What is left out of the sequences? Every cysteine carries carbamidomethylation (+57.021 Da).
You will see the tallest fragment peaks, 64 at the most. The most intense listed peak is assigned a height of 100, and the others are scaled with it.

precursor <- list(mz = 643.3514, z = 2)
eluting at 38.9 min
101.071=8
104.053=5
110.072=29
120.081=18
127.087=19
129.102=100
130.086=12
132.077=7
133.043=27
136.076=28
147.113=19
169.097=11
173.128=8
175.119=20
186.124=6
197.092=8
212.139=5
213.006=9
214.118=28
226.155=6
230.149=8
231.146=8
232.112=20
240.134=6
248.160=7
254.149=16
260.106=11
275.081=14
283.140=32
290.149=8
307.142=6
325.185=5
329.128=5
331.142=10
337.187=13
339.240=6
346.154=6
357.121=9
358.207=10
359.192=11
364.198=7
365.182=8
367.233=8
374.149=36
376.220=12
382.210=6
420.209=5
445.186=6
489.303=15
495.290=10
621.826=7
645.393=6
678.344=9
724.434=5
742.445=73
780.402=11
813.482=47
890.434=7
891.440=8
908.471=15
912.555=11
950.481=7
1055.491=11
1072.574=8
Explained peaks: {"imm(Q)": 101.071, "y1-H2O": 129.102, "y1-NH3": 130.086, "imm(C(cam))": 133.043, "y1": 147.113, "a2": 186.124, "b2-NH3": 197.092, "b2": 214.118, "y2-H2O": 230.149, "y2": 248.160, "internal PGV": 254.149, "internal VAPG": 325.185, "internal CVA": 331.142, "a3": 346.154, "b3-NH3": 357.121, "y3-H2O": 358.207, "y3-NH3": 359.192, "internal PGVI": 367.233, "b3": 374.149, "y3": 376.220, "internal NCVA": 445.186, "y4": 489.303, "internal PGVIQ": 495.290, "y6": 645.393, "y7-H2O": 724.434, "y7": 742.445, "y8": 813.482, "y9": 912.555, "y10": 1072.574}
Candidate: VNCVAPGVIQTK [confident, 99%]
Mods: only the fixed ones
Elemental formula: C55H96N16O17S
Calculated monoisotopic mass: 1284.6860 Da
Precursor mass error: +1.7 ppm
Intensity explained: 57%
Bonds covered: 9 of 11
Species: Dreissena polymorpha
Order taken from the database: V1-N2, G7-V8

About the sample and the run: The sample derives from Dreissena polymorpha. Cleavage enzyme: trypsin. Note that the instrument was Q Exactive HF.